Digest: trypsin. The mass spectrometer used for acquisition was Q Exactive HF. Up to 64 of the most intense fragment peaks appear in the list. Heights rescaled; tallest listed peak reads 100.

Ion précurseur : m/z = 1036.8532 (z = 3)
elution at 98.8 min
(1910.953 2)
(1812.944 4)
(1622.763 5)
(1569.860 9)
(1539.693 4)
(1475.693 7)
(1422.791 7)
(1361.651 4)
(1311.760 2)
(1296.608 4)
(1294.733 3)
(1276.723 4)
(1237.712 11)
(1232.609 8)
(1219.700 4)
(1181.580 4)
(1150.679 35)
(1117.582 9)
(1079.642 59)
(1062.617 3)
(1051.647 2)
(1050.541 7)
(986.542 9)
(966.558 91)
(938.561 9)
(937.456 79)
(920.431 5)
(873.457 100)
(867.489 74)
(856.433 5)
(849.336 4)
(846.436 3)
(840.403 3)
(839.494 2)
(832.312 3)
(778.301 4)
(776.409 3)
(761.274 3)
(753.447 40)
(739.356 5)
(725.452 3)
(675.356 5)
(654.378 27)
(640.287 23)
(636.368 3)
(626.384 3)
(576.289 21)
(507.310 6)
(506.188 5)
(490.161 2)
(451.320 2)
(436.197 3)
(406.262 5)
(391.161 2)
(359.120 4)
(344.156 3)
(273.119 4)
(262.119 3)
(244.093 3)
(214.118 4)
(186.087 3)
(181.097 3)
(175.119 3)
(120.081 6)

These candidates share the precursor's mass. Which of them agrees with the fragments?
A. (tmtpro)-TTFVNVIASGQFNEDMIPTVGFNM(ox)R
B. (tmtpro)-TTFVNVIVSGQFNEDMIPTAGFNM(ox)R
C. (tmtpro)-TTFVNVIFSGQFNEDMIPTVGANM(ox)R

A
Matched fragment ions of the b and y series: 23 for A, 10 for B and 9 for C.

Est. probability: 0.99
Identified fragments: 175.119 -> y1, 436.197 -> y3, 640.287 -> y5, 739.356 -> y6, 840.403 -> y7, 937.456 -> y8, 1050.541 -> y9, 1181.580 -> y10, 1296.608 -> y11, 1539.693 -> y13, 406.262 -> b1, 507.310 -> b2, 654.378 -> b3, 753.447 -> b4, 867.489 -> b5, 966.558 -> b6, 1079.642 -> b7, 1150.679 -> b8, 1237.712 -> b9, 1294.733 -> b10, 1422.791 -> b11, 1569.860 -> b12, 1812.944 -> b14, 576.289 -> y5-64, 675.356 -> y6-64, 776.409 -> y7-64, 873.457 -> y8-64, 920.431 -> y8-17, 986.542 -> y9-64, 1117.582 -> y10-64, 1232.609 -> y11-64, 1361.651 -> y12-64, 1475.693 -> y13-64, 1622.763 -> y14-64, 636.368 -> b3-18, 1062.617 -> b7-17, 1219.700 -> b9-18, 1276.723 -> b10-18, 1910.953 -> b15-17, 626.384 -> a3, 725.452 -> a4, 839.494 -> a5, 938.561 -> a6, 1051.647 -> a7, 186.087 -> int GQ, 214.118 -> int VN, 244.093 -> int NE, 262.119 -> int FN, 273.119 -> int SGQ, 344.156 -> int ASGQ, 359.120 -> int NED, 391.161 -> int FNE, 490.161 -> int NEDM, 506.188 -> int FNED, 120.081 -> immonium F